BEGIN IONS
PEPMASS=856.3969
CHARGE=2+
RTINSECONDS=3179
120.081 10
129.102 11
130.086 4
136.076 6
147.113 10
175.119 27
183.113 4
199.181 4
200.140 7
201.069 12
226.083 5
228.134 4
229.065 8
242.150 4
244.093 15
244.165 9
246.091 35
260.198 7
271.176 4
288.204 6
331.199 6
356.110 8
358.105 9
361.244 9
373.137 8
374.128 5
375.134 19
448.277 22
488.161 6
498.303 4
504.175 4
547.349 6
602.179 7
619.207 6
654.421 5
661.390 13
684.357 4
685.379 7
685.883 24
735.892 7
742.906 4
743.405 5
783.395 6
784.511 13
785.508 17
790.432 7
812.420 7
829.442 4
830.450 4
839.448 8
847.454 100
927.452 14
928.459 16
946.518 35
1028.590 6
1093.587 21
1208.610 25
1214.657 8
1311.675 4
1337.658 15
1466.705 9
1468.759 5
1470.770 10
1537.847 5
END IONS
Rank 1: MNEEDFVGENVSTLK
Chance of being right: 99%
Mass error: +1.3 ppm; Intensity explained: 61%; Bonds covered: 13 of 14; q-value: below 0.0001; Precursor neutral mass: 1710.779 Da
Peak assignments: 147.113 y1; 260.198 y2; 361.244 y3; 448.277 y4; 547.349 y5; 661.390 y6; 790.432 y7; 847.454 y8; 946.518 y9; 1093.587 y10; 1208.610 y11; 1337.658 y12; 1466.705 y13; 246.091 b2; 375.134 b3; 504.175 b4; 619.207 b5; 129.102 y1-H2O; 130.086 y1-NH3; 829.442 y8-H2O; 229.065 b2-NH3; 358.105 b3-NH3; 602.179 b5-NH3; 226.083 int(NE-H2O); 244.093 int(NE); 373.137 int(NEE); 488.161 int(NEED); 120.081 imm. F; 830.450 y8-H2O isotope

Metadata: Sample species: Maribacter sp. MAR_2009_72. Sample conditions: strain: MAR_2009_72 (DSM 29384); material: cells; medium: HaHa_100V with 0.3 g/L casamino acids; treatment: galactose; dose: 2 g/L; time: harvest at OD600 0.25. The digesting enzyme was trypsin. Note that the data were acquired on Q Exactive HF with HCD fragmentation.